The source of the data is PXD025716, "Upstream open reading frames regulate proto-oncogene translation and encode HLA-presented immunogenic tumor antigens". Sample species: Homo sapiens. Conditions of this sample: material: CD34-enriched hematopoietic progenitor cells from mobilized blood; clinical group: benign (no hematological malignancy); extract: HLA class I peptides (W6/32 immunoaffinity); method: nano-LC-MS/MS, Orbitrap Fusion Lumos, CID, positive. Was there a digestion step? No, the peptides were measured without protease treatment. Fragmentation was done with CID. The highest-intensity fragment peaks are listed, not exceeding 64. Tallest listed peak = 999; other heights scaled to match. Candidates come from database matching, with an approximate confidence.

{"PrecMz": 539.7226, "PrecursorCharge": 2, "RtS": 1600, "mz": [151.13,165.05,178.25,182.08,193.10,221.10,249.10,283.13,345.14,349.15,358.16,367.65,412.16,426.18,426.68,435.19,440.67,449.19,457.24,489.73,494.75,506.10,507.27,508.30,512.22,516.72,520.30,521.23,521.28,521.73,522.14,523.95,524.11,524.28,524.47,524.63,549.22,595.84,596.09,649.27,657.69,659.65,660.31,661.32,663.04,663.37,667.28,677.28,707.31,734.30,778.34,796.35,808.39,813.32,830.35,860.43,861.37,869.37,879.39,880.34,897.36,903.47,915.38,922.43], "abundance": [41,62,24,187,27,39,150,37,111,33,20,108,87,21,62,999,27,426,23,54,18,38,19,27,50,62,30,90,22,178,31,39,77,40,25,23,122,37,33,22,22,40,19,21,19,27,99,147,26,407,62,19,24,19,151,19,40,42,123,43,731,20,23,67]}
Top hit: (-17.03)-QHYHQGYY - 0.99
Formula: C51H59N13O14
Precursor mass error: +0.2 ppm
Intensity explained: 54%
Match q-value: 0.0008
Source protein: Heterogeneous nuclear ribonucleoprotein U (HNRNPU, Q00839)
Protein positions: 818-825
Organism: Homo sapiens
Observed mass: 1077.431 Da
What each peak is:
mz,ion
182.08,y1
345.14,y2
667.28,y5
830.35,y6
249.10,b2
412.16,b3
549.22,b4
677.28,b5
734.30,b6
367.65,b6++
897.36,b7
449.19,b7++
512.22,y4-H2O
813.32,y6-NH3
880.34,b7-NH3
440.67,b7-NH3++
221.10,a2
521.23,a4
869.37,a7
349.15,int(QGY)